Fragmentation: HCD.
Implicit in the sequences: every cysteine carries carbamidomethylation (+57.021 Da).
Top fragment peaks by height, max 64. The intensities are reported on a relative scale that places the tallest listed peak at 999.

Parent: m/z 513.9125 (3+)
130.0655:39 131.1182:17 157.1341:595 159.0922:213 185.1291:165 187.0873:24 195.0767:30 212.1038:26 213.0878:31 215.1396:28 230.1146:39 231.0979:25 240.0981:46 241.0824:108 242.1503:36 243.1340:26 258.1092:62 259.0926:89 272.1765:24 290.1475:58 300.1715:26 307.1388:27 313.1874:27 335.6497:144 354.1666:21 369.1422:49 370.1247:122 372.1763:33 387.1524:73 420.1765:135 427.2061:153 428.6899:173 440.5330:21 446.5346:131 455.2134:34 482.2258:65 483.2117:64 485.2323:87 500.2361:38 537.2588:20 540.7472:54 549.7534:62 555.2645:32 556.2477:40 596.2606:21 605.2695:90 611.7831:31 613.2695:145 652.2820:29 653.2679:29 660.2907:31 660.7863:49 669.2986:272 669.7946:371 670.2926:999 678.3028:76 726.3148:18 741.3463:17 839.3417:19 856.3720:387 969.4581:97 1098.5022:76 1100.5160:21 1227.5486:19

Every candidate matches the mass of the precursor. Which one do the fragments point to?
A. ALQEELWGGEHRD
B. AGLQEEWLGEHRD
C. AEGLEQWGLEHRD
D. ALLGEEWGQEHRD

ALQEELWGGEHRD, option A. b and y ions matched in the spectrum: 17 for A, 6 for B, 5 for C and 5 for D.

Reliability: 0.99
Identified fragments:
ion	m/z
y(2)+	290.15
y(3)+	427.21
y(4)+	556.25
y(5)+	613.27
y(5)++	307.14
y(6)+	670.29
y(6)++	335.65
y(7)+	856.37
y(7)++	428.69
y(8)+	969.46
y(8)++	485.23
y(9)+	1098.50
y(9)++	549.75
y(10)+	1227.55
y(11)++	678.30
b(2)+	185.13
b(3)+	313.19
y(6)-H2O+	652.28
y(6)-NH3+	653.27
y(7)-NH3+	839.34
y(7)-NH3++	420.18
y(9)-H2O++	540.75
y(10)-H2O++	605.27
y(11)-H2O++	669.30
y(11)-NH3++	669.79
a(2)+	157.13
internal-EL-CO	215.14
internal-QE-CO	230.11
internal-EE-CO	231.10
internal-QE-H2O	240.10
internal-EE-H2O	241.08
internal-LQ	242.15
internal-EL	243.13
internal-QE	258.11
internal-EE	259.09
internal-LW-CO	272.18
internal-LW	300.17
internal-EEL-H2O	354.17
internal-QEE-H2O	369.14
internal-EEL	372.18
internal-QEE	387.15
internal-LQEE	500.24
Imm-W	159.09